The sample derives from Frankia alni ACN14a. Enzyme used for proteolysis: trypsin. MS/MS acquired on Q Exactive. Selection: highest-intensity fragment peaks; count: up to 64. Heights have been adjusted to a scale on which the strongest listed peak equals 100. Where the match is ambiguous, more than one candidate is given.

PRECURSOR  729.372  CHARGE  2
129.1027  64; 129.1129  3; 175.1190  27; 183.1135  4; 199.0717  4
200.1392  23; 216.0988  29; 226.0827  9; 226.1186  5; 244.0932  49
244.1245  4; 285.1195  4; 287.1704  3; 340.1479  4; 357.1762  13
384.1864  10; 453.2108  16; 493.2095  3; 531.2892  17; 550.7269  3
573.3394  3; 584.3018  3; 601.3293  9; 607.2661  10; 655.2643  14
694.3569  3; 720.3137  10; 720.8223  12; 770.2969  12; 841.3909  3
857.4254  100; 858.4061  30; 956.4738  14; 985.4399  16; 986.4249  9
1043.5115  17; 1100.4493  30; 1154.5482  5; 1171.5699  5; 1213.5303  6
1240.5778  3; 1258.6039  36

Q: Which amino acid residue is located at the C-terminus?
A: Arginine, R.

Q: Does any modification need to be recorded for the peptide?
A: None to report.

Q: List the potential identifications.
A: AKSQSVPNDNIER, probability 0.99

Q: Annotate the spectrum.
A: y11 at 1258.6039, int. SQ at 216.0988, y1 at 175.1190, b2 at 200.1392, y9 at 1043.5115, y4 at 531.2892, y8 at 956.4738, b6 at 601.3293, y10 at 1171.5699, y10-NH3 at 1154.5482, b2-NH3 at 183.1135, a6 at 573.3394, b6-NH3 at 584.3018, b3 at 287.1704, Imm-R at 129.1129
Likely co-fragmented peptide: NEIDKSDSDYDR, charge 2, m/z 728.81; its peaks: b2 at 244.0932, b3 at 357.1762, y3 at 453.2108, y5 at 655.2643, y6 at 770.2969, y9 at 1100.4493, y10 at 1213.5303